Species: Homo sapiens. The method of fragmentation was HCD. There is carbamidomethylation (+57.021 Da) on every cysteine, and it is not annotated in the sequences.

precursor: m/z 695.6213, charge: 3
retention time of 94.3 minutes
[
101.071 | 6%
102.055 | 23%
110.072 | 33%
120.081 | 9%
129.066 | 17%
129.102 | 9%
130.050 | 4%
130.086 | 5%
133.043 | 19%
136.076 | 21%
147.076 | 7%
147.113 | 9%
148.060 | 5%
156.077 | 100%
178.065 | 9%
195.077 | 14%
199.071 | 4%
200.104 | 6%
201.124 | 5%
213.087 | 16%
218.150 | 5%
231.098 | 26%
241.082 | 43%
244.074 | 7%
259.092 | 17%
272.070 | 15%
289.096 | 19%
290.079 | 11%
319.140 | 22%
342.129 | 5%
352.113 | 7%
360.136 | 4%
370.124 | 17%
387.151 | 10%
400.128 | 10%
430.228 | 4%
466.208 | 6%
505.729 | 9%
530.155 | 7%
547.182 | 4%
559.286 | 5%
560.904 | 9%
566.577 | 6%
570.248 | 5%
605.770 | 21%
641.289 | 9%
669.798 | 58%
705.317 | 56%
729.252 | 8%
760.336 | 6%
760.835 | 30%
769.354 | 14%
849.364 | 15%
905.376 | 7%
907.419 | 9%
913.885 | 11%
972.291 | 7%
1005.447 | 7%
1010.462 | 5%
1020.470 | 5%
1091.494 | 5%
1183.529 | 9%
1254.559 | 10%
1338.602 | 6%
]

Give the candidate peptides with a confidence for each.
EEECQAGAAEMREQFYH
P(correct): 0.99

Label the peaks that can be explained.
y1 (156.077); y2 (319.140); y3 (466.208); y7 2+ (505.729); y8 2+ (570.248); y9 2+ (605.770); y10 2+ (641.289); y11 2+ (669.798); y12 2+ (705.317); y13 2+ (769.354); y14 2+ (849.364); y14 3+ (566.577); y15 2+ (913.885); b2 (259.092); y13-H2O 2+ (760.336); y13-NH3 2+ (760.835); y15-NH3 2+ (905.376); b2-H2O (241.082); b3-H2O (370.124); b4-H2O (530.155); b6-H2O (729.252); a1 (102.055); a2 (231.098); a3 (360.136); int AG (129.066); int QA (200.104); int EC-H2O (272.070); int CQ (289.096); int EC (290.079); int EECQ (547.182); Q immonium (101.071); H immonium (110.072); F immonium (120.081); C(cam) immonium (133.043); Y immonium (136.076)